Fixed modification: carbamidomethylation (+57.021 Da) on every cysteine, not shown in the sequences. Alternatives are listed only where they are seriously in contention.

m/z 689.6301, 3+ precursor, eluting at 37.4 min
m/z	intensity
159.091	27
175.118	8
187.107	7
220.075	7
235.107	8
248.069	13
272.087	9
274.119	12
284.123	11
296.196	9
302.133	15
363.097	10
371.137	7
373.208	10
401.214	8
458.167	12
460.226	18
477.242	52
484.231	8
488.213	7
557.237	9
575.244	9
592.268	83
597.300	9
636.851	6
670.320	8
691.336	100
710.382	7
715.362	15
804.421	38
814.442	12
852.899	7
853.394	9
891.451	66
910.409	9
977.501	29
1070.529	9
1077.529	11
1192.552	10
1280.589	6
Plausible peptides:
#1 SCDFETEQTCVLHSPEK [highly likely]
Error: -1.8 ppm
Bonds covered: 6 of 16
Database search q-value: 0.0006
Neutral mass: 2065.868 Da
Order taken from the database: S1-C2, F4-Q8, T9-V11, H13-S14, P15-K17
Fragment matches:
159.091	27	none
175.118	8	none
187.107	7	y3++
220.075	7	a2+
235.107	8	none
248.069	13	b2+
272.087	9	none
274.119	12	none
284.123	11	none
296.196	9	none
302.133	15	none
363.097	10	b3+
371.137	7	none
373.208	10	y3+
401.214	8	none
458.167	12	none
460.226	18	none
477.242	52	none
484.231	8	none
488.213	7	none
557.237	9	none
575.244	9	none
592.268	83	none
597.300	9	y5+
636.851	6	none
670.320	8	none
691.336	100	none
710.382	7	y6+
715.362	15	none
804.421	38	none
814.442	12	none
852.899	7	y14++
853.394	9	y14++ isotope
891.451	66	none
910.409	9	y15++
977.501	29	none
1070.529	9	y9+
1077.529	11	none
1192.552	10	none
1280.589	6	none

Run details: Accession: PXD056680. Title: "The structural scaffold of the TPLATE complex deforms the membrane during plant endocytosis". Origin (species): Arabidopsis thaliana. Proteins were subjected to digestion with trypsin.